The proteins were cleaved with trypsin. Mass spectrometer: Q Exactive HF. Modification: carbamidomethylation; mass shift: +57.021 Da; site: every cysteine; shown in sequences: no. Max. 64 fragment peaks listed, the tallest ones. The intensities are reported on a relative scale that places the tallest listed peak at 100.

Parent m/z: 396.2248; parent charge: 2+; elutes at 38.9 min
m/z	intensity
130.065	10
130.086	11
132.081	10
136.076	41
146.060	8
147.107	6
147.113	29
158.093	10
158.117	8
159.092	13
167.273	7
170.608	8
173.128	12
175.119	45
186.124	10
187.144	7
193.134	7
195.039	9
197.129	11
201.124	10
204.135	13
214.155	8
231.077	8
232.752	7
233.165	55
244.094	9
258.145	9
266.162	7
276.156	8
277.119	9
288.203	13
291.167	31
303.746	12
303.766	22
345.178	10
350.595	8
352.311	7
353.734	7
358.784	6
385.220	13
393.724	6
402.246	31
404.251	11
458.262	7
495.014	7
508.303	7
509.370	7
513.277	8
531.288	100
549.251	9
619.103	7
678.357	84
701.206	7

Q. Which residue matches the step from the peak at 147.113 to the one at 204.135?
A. Delta = 57.022; match: glycine (G) (residue mass 57.021).

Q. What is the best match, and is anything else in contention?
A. ISGSRSGK
Confidence: 90%

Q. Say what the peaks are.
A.
678.36	y7
291.17	y3
147.11	y1
204.14	y2
173.13	a2
130.09	y1-NH3
345.18	b4
201.12	b2
186.12	y2-H2O
258.15	b3